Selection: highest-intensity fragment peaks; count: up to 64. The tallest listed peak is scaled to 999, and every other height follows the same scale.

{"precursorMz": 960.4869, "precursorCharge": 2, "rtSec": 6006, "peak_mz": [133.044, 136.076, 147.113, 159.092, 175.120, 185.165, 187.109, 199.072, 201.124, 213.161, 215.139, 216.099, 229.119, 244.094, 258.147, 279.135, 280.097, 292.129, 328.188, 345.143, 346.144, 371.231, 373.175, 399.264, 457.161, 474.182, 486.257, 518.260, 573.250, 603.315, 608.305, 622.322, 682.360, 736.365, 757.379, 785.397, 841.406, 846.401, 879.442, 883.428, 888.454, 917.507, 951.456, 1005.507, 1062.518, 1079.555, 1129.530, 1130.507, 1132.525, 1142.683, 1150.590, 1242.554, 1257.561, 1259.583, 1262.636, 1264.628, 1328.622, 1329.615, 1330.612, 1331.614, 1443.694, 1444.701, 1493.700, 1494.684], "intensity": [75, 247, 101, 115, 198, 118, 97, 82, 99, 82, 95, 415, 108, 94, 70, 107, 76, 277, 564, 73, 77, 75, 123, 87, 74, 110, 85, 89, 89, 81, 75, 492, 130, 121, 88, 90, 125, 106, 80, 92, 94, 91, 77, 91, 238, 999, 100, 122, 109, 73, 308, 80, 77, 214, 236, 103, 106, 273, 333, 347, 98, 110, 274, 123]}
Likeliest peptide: VLDVNDNAPVFNPGSYAK
Estimated confidence: 99%
Elemental formula: C86H130N22O28 | Calculated mass: 1918.9425 Da | Precursor error: +8.7 ppm | Matched intensity: 40% | Bonds covered: 10 of 17 | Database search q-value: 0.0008
Peak identities:
147.113	y(1)
622.322	y(6)
736.365	y(7)
883.428	y(8)
1079.555	y(10)
1150.590	y(11)
1264.628	y(12)
1493.700	y(14)
213.161	b(2)
328.188	b(3)
841.406	b(8)
201.124	y(2)-NH3
1062.518	y(10)-NH3
185.165	a(2)
229.119	int(LD)
136.076	immonium Y

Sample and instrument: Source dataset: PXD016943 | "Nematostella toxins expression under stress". organism=Nematostella vectensis. Recorded for this sample: material: whole polyps (3 females pooled); strain: North Carolina population; treatment: control (20 °C, normal conditions). Digestion protease: trypsin. Fragmentation: HCD; instrument: Q Exactive.